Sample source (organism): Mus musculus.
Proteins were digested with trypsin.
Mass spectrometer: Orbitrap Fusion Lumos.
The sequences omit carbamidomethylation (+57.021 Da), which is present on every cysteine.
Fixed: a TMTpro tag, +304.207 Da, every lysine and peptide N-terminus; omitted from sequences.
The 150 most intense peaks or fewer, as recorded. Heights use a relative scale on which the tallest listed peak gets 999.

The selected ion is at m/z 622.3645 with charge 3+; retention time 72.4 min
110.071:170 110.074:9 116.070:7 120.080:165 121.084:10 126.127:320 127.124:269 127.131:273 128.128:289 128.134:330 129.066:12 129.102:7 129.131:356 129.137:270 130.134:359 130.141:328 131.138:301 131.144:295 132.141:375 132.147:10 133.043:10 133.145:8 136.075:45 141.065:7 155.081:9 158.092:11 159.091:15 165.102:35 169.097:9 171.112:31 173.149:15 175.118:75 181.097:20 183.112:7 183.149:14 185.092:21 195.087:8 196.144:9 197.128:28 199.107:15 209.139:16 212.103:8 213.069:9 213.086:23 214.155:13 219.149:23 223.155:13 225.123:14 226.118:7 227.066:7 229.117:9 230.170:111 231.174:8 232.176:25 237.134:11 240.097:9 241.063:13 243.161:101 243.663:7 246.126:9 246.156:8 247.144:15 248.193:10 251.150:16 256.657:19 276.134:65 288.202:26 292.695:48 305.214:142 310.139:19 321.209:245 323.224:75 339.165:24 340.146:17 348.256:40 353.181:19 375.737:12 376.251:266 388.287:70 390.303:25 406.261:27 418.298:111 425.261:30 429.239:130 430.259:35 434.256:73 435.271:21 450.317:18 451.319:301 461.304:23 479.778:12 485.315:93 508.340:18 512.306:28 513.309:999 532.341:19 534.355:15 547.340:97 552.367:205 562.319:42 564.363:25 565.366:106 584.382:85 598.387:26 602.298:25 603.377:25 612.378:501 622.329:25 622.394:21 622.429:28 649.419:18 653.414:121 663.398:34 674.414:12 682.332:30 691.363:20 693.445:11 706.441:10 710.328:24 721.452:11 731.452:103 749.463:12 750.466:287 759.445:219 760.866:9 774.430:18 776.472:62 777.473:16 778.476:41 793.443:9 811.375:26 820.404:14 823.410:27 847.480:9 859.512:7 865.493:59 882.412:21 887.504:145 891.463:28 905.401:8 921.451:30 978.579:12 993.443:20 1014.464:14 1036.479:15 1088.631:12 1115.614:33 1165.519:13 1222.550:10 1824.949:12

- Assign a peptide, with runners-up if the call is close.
  AHVFQIDPTTK (very high)

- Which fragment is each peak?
  110.071 -> imm(H) | 120.080 -> imm(F) | 121.084 -> imm(F) isotope | 126.127 -> reporter ion | 127.124 -> reporter ion | 127.131 -> reporter ion | 128.128 -> reporter ion | 128.134 -> reporter ion | 129.131 -> reporter ion | 129.137 -> reporter ion | 130.134 -> reporter ion | 130.141 -> reporter ion | 131.138 -> reporter ion | 131.144 -> reporter ion | 132.141 -> reporter ion | 132.147 -> reporter ion | 133.145 -> reporter ion | 171.112 -> internal PT-CO | 181.097 -> internal PT-H2O | 185.092 -> internal DP-CO | 199.107 -> internal PT | 209.139 -> internal HV-CO | 213.086 -> internal DP | 219.149 -> internal VF-CO | 229.117 -> internal ID | 237.134 -> internal HV | 247.144 -> internal VF | 276.134 -> internal FQ | 305.214 -> whole tag | 348.256 -> a1 | 375.737 -> y4++ | 376.251 -> b1 | 451.319 -> y1 | 485.315 -> a2 | 513.309 -> b2 | 534.355 -> y2-H2O | 552.367 -> y2 | 584.382 -> a3 | 612.378 -> b3 | 653.414 -> y3 | 731.452 -> a4 | 750.466 -> y4 | 759.445 -> b4 | 847.480 -> y5-H2O | 859.512 -> a5 | 865.493 -> y5 | 887.504 -> b5 | 978.579 -> y6 | 1088.631 -> y7-H2O | 1115.614 -> b7
Probable second peptide in the scan: IFVGGIKEDTEEHHLR [z=4] - 175.118 -> y1 | 288.202 -> y2 | 425.261 -> y3 | 562.319 -> y4 | 565.366 -> b2 | 691.363 -> y5 | 721.452 -> b4 | 778.476 -> b5 | 820.404 -> y6 | 921.451 -> y7 | 1036.479 -> y8 | 1165.519 -> y9 | 1824.949 -> y13